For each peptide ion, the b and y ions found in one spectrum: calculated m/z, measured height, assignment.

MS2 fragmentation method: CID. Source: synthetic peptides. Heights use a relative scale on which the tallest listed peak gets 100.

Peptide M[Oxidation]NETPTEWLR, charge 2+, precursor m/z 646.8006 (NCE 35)
262.09;16 b2
288.20;7 y2
352.69;1 y5^2
391.13;21 b3
401.22;2 y6^2
451.74;1 y7^2
474.28;27 y3
492.18;33 b4
516.26;1 y8^2
573.28;1 y9^2
589.23;1 b5
603.32;5 y4
690.28;1 b6
704.37;2 y5
801.43;100 y6
819.32;7 b7
902.47;59 y7
1005.40;4 b8
1031.52;16 y8
1118.48;5 b9
1145.56;3 y9

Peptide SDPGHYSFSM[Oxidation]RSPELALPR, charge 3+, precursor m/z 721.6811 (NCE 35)
272.17;2 y2
285.19;1 y5^2
300.12;3 b3
329.14;1 b6^2
357.14;3 b4
385.26;4 y3
398.24;4 y7^2
441.76;3 y8^2
446.19;1 b8^2
456.29;11 y4
489.70;4 b9^2
494.20;14 b5
519.81;10 y9^2
563.22;3 b10^2
569.38;12 y5
593.32;9 y10^2
641.27;8 b11^2
657.26;15 b6
684.79;9 b12^2
698.42;7 y6
710.37;41 y12^2
733.31;1 b13^2
744.29;7 b7
753.89;38 y13^2
795.47;19 y7
797.83;6 b14^2
835.42;100 y14^2
854.38;10 b15^2
882.50;10 y8
889.89;4 b16^2
891.36;3 b8
903.95;16 y15^2
932.46;30 y16^2
946.44;3 b17^2
978.40;2 b9
994.96;3 b18^2
1038.50;2 y18^2
1038.61;2 y9
1125.43;1 b10
1185.64;1 y10
1368.56;1 b12

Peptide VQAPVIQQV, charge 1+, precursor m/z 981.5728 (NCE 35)
299.17;1 b3
374.20;5 y3
396.22;1 b4
487.29;7 y4
495.29;8 b5
586.36;1 y5
608.38;31 b6
683.41;100 y6
736.44;43 b7
754.45;61 y7
864.49;52 b8
882.50;2 y8

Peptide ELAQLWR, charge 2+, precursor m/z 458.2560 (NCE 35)
175.12;34 y1
243.13;7 b2
301.67;9 y4^2
314.17;2 b3
337.19;22 y5^2
361.20;89 y2
393.73;1 y6^2
442.23;3 b4
474.28;100 y3
555.31;5 b5
602.34;22 y4
673.38;25 y5
741.39;3 b6
786.46;1 y6

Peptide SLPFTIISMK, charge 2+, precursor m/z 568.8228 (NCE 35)
201.12;3 b2
278.15;1 y2
296.18;1 y5^2
298.18;1 b3
346.70;1 y6^2
365.19;3 y3
420.24;1 y7^2
445.24;1 b4
468.76;100 y8^2
478.27;1 y4
525.31;1 y9^2
546.29;15 b5
591.35;23 y5
659.38;1 b6
692.40;1 y6
772.46;2 b7
839.47;1 y7
859.49;1 b8
936.52;17 y8
990.53;1 b9
1049.61;1 y9

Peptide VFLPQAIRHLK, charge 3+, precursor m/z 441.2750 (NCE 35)
130.60;1 y2^2
147.11;1 y1
199.13;1 y3^2
247.14;19 b2
260.20;1 y2
277.18;1 y4^2
333.72;1 y5^2
360.23;6 b3
369.24;1 y6^2
397.26;1 y3
433.27;1 y7^2
457.28;1 b4
463.28;1 b8^2
481.80;60 y8^2
531.81;1 b9^2
538.34;100 y9^2
553.36;1 y4
585.34;1 b5
588.36;1 b10^2
611.87;38 y10^2
656.38;1 b6
666.44;1 y5
737.48;1 y6
769.46;1 b7
865.54;1 y7
925.56;1 b8
962.59;1 y8
1062.62;1 b9